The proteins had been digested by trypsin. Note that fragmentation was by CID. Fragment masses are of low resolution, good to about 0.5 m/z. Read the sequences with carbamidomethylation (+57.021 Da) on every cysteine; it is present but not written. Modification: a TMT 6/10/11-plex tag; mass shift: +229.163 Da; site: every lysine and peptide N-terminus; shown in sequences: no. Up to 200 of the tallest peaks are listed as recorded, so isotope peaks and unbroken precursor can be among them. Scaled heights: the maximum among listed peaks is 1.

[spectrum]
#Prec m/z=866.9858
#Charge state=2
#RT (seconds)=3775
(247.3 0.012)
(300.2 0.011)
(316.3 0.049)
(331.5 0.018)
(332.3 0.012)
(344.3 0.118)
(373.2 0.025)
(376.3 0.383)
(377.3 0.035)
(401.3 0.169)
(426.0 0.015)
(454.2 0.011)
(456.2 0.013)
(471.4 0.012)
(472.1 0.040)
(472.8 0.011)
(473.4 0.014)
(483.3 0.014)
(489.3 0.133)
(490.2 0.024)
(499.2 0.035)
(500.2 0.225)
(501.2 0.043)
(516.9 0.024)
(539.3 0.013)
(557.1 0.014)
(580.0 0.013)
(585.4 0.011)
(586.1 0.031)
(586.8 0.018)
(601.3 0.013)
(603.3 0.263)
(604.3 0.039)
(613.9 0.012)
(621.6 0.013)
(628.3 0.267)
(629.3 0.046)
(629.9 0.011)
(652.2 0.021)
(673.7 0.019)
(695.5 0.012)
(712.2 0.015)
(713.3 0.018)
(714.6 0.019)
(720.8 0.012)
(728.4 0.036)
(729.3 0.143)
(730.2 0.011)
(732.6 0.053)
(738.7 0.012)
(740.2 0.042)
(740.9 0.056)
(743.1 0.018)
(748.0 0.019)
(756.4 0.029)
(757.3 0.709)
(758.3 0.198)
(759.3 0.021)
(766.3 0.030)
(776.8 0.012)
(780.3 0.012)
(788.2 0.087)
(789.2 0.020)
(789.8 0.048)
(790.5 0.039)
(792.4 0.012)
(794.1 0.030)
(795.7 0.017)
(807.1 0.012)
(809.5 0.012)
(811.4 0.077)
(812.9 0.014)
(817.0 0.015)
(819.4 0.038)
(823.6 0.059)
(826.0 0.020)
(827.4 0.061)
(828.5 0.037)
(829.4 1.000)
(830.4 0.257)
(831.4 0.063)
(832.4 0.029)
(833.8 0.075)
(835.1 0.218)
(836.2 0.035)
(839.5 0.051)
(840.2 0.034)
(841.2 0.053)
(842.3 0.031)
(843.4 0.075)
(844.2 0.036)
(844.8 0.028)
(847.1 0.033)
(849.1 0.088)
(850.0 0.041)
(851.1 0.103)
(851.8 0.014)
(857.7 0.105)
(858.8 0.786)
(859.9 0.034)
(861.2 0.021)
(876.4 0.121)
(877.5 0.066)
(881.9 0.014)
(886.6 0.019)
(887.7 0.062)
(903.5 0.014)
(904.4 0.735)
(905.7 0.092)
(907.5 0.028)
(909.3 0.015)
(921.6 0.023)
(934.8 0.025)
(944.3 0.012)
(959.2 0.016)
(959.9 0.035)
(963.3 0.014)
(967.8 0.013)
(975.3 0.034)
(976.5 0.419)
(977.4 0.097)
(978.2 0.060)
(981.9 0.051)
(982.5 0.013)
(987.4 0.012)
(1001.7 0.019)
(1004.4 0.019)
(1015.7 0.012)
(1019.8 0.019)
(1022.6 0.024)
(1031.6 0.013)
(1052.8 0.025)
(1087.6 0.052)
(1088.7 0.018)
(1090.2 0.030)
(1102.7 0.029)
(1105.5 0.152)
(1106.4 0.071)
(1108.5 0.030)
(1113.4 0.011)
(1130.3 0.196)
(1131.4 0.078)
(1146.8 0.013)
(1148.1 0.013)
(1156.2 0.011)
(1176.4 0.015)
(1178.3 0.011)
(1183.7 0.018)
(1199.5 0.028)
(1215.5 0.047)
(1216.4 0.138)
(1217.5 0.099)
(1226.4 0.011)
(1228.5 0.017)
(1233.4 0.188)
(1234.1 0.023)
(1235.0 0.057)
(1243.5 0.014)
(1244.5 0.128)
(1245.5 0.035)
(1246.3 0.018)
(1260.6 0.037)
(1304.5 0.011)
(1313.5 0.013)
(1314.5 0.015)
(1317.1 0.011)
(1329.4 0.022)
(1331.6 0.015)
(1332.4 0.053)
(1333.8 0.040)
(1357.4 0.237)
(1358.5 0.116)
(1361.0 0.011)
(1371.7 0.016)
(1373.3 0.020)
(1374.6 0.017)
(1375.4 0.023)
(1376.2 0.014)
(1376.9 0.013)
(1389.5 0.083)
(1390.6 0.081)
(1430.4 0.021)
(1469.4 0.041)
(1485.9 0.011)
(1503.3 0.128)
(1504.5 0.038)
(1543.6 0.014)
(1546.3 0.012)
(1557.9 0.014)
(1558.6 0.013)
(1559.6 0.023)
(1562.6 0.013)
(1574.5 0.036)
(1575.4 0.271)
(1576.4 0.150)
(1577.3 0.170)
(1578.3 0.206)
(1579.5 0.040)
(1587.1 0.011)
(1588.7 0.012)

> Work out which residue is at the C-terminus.
Residue: lysine (K).

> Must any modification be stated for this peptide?
No modification to report.

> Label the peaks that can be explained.
316.3 -> a1, 344.3 -> b1, 373.2 -> a2, 376.3 -> y1, 377.3 -> y1 iso1, 401.3 -> b2, 489.3 -> y2, 490.2 -> y2 iso1, 500.2 -> b3, 501.2 -> b3 iso1, 603.3 -> y3, 604.3 -> y3 iso1, 628.3 -> b4, 629.3 -> b4 iso1, 729.3 -> a5, 757.3 -> b5, 758.3 -> b5 iso1, 811.4 -> y5-H2O, 829.4 -> y5, 830.4 -> y5 iso1, 857.7 -> p-H2O++, 858.8 -> p-NH3++, 876.4 -> a6, 904.4 -> b6, 976.5 -> y6, 977.4 -> y6 iso1, 1087.6 -> y7-H2O, 1088.7 -> y7-H2O iso1, 1105.5 -> y7, 1106.4 -> y7 iso1, 1244.5 -> b9, 1245.5 -> b9 iso1

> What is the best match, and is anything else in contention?
NGVQEFPENIK
Match confidence: confident

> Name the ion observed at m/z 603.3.
At m/z 603.3: y3, corresponding to the last 3 residues (NIK), charge 1+.

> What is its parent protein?
Leucine-rich repeat-containing protein 7 (LRRC7, Q96NW7, Homo sapiens), residues 102 to 112 (shared; other genes: 1).

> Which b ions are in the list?
b1, b2, b3, b4, b5, b6 and b9.

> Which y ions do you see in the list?
y1, y2, y3, y5, y6 and y7.